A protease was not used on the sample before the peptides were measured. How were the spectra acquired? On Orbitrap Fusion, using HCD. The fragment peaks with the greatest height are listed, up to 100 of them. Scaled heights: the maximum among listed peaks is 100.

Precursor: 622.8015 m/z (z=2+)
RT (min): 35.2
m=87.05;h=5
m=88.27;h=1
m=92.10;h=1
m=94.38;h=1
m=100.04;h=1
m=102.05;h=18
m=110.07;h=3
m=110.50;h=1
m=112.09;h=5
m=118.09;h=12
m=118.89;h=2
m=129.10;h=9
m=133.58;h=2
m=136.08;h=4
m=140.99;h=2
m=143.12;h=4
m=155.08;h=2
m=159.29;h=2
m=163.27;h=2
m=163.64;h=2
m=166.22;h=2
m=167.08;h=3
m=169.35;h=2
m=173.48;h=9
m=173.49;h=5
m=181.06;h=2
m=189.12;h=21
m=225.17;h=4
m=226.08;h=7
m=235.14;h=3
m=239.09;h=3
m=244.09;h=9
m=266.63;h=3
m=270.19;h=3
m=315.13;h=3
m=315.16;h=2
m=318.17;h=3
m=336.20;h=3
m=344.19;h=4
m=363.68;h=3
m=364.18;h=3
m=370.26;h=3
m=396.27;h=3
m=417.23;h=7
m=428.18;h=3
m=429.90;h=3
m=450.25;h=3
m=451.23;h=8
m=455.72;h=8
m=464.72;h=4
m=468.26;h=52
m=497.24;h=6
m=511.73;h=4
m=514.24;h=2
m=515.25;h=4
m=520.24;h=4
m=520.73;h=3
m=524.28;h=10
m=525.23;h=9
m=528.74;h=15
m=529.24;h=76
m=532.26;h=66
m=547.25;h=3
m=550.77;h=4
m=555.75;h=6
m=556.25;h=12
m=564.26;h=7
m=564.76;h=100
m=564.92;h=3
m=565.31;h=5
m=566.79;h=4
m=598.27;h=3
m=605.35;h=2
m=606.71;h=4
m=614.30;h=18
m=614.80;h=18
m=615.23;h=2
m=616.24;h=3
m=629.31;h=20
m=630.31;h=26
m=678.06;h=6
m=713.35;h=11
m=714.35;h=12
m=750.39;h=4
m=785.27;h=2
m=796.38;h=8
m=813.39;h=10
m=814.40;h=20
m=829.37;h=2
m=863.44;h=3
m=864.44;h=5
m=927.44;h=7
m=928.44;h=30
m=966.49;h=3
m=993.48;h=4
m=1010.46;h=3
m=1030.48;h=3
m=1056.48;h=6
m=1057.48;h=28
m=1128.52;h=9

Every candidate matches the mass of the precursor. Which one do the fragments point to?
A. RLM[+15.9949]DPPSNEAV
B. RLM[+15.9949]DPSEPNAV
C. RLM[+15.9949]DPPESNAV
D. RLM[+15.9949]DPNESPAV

Candidate A.

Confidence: near certain
Ions assigned:
532.26 → b4
468.26 → b4-CH4SO
189.12 → y2
629.31 → b5
102.05 → imm(E)
528.74 → b9(2+)
118.09 → y1
713.35 → y7
813.39 → b7
525.23 → internal-PPSNE
927.44 → b8
417.23 → b3
564.26 → b10(2+)
1056.48 → b9
112.09 → imm(R-NH3)
87.05 → imm(N)
565.31 → b5-CH4SO
315.13 → internal-NEA
318.17 → y3
428.18 → internal-PSNE
270.19 → b2
363.68 → b6(2+)
863.44 → b8-CH4SO
514.24 → b4-H2O
315.16 → b5(2+)